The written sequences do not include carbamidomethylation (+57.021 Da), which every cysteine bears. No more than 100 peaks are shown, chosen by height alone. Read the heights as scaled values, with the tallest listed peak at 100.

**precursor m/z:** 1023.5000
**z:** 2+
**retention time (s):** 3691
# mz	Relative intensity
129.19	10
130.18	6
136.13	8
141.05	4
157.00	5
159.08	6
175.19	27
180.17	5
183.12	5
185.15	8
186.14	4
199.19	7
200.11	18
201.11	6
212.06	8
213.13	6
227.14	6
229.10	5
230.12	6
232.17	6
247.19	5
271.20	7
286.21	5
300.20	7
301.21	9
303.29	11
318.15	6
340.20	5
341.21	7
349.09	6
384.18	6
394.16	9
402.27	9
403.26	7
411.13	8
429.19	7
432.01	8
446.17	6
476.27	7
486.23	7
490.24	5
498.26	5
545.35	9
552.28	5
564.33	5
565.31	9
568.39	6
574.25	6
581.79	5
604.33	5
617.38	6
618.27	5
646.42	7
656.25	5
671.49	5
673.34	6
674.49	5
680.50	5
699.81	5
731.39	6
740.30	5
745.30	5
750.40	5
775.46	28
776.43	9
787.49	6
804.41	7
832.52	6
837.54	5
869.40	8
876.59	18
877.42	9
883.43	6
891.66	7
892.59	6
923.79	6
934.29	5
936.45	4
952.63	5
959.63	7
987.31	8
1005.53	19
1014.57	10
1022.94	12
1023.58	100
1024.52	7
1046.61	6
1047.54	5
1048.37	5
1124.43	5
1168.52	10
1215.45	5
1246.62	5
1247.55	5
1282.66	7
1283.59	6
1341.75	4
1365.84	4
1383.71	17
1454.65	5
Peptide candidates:
* GTAQAYATNYETPLYVQR | 0.99
PTMs: none; Molecular formula: C91H136N24O30; Calculated mass: 2044.9854 Da; Mass error: +0.0 ppm; Share of listed intensity explained: 33%; Bonds covered: 14 of 17; Protein match: Putative ESX-1 scaffolding and assembly protein SaeC (saeC, A0QNH6); Precursor neutral mass: 2044.985 Da; Order not shown by the fragments: G1-T2, Q4-A5, P13-L14
Fragment ions: 136.13 (Imm-Y) | 141.05 (b2-H2O) | 159.08 (b2) | 175.19 (y1) | 212.06 (b3-H2O) | 230.12 (b3) | 286.21 (y2-NH3) | 303.29 (y2) | 340.20 (b4-H2O) | 341.21 (b4-NH3) | 402.27 (y3) | 411.13 (b5-H2O) | 429.19 (b5) | 564.33 (a6) | 565.31 (y4) | 574.25 (b6-H2O) | 775.46 (y6) | 776.43 (y6 isotope) | 876.59 (y7) | 877.42 (y7 isotope) | 1005.53 (y8) | 1014.57 (prec-H2O 2+) | 1168.52 (y9) | 1282.66 (y10) | 1283.59 (y10 isotope) | 1383.71 (y11) | 1454.65 (y12)

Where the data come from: Organism of origin: Mycolicibacterium smegmatis. Recorded for this sample: material: whole cells; medium: Middlebrook 7H9; time: mid-exponential phase (OD600 0.8); genotype: nagA deletion mutant. The digestion used trypsin. Source instrument: Orbitrap Fusion. The fragment scans are low resolution (about ±0.5 m/z).